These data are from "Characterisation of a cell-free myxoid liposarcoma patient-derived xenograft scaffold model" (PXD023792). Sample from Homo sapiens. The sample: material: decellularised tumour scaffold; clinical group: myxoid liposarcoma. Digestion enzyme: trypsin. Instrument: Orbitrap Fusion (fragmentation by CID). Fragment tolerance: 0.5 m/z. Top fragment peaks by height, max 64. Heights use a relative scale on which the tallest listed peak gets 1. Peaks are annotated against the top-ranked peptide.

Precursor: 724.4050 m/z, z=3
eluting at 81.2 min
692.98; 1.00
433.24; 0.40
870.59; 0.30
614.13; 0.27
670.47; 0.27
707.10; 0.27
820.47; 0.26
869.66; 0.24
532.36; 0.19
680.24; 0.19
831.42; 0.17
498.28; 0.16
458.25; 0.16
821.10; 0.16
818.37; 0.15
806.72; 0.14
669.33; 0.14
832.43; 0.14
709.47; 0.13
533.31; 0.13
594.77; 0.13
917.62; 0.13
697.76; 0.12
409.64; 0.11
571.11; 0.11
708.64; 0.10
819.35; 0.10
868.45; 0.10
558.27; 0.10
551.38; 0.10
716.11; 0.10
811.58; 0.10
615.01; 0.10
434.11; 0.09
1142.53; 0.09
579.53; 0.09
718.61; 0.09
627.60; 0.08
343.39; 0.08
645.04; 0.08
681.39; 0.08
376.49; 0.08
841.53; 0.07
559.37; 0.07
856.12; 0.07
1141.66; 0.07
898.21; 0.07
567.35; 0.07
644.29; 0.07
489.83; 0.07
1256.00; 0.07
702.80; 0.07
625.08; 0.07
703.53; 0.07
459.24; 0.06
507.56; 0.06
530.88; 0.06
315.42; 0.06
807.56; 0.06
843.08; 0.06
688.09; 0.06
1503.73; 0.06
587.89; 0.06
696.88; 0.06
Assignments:
mz,ion
433.24,y2
532.36,y3
669.33,y4
818.37,y5
409.64,y5²⁺
1141.66,b10
820.47,b14²⁺
498.28,b8-H2O²⁺
811.58,b14-H2O²⁺
718.61,prec-H2O³⁺
434.11,y2+i
819.35,y5+i
Peptide call: (+229.16)-LQGEGLSVAGIVC(+45.99)HVGK(+229.16) (confidence 0.99)
Modifications: a TMT 6/10/11-plex tag on the N-terminus, methylthio (MMTS) blocking on C13 and a TMT 6/10/11-plex tag on K17 | Formula: C89[13C]8H165N23[15N]2O26S2 | Calculated monoisotopic mass: 2170.2008 Da | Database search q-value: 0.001 | Protein: Dehydrogenase/reductase SDR family member 2, mitochondrial (DHRS2, Q13268) | Location: 80-96 | Residues whose order the peaks leave open: L1-G10, I11-V12, G16-K17